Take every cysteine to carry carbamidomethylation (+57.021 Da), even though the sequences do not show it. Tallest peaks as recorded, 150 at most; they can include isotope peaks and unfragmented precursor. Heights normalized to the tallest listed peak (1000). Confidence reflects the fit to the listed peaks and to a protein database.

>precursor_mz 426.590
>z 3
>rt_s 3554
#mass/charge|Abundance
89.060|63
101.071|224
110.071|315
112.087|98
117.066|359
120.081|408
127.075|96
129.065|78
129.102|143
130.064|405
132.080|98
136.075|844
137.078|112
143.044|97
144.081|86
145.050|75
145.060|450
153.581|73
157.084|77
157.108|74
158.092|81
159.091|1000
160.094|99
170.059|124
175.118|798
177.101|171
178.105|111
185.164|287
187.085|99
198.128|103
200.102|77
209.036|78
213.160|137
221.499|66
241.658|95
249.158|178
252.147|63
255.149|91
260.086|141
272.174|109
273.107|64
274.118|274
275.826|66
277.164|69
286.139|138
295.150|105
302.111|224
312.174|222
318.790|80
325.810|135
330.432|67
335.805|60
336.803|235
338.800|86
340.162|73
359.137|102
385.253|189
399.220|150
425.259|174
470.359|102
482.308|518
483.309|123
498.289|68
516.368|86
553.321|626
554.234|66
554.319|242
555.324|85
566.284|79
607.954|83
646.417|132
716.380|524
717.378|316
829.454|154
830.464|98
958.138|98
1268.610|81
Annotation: [(175.118, "y(1)+ +R"), (385.253, "y(3)+ +PL"), (482.308, "y(4)+ +P"), (241.658, "y(4)++"), (213.160, "b(2)+ +IV"), (399.220, "b(4)+ +AD"), (498.289, "b(5)+ +V"), (157.108, "y(1)-H2O+"), (158.092, "y(1)-NH3+"), (185.164, "a(2)+"), (101.071, "imm(Q)"), (112.087, "imm(R-NH3)"), (483.309, "y(4)+ 13C")]
Proposed peptide: IVADVLGQPPLR
Confidence in the match: 0.99
Other possibilities: -
Modifications: none | Monoisotopic mass: 1276.7503 Da | Cleavages seen: 6 of 11 | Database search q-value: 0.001 | From protein: Bifunctional uridylyltransferase/uridylyl-removing enzyme (glnD, A0A0K2GAR8) | Organism: Nitrospira moscoviensis | Order taken from the database: I1-V2, A3-D4, L6-Q8, P10-L11

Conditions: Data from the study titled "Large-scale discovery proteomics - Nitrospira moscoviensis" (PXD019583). Material from Nitrospira moscoviensis was analysed. Protein digestion was performed with trypsin. Measured on Q Exactive.